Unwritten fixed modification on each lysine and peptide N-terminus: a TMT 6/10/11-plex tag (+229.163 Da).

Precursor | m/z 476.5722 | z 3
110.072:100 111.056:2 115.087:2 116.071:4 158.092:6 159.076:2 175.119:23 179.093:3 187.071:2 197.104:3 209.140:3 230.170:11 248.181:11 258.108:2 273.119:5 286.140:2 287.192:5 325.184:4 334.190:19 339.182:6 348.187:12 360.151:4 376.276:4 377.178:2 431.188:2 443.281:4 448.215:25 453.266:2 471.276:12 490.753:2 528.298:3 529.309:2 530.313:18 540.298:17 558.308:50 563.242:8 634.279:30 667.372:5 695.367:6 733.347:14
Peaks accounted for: 110.072 imm. H; 558.308 b(4); 634.279 y(6); 448.215 y(4); 175.119 y(1); 530.313 a(4); 540.298 b(4)-H2O; 733.347 y(7); 348.187 b(5)²⁺; 471.276 b(3); 230.170 intact tag; 563.242 y(5); 695.367 b(5); 339.182 b(5)-H2O²⁺; 158.092 y(1)-NH3; 667.372 a(5); 287.192 b(1); 273.119 y(2)-NH3; 443.281 a(3); 360.151 y(3)-NH3; 187.071 internal-AD; 258.108 internal-ADA; 453.266 b(3)-H2O; 490.753 b(8)²⁺; 377.178 y(3); 159.076 internal-AS; 431.188 y(4)-NH3; 286.140 internal-VAD
Candidate: GPSSHVADASDR (firm)
Chemical formula: C55[13C]4H95N18[15N]O22
Precursor mass error: -3.9 ppm
Bonds covered: 9 of 11
Species: Equus caballus
Observed mass: 1426.695 Da
Residues whose order the peaks leave open: P2-S3, S10-D11

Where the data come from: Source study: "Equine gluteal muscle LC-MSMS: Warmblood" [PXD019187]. The biological source of the sample is Equus caballus. Experimental condition: strain: Warmblood; material: gluteus medius muscle; mixed groups: myofibrillar myopathy and control horses in one TMT10 set; extract: RIPA buffer protein extract, tryptic peptides. The peptides come from proteins digested with trypsin. Mass spectrometer: Q Exactive HF.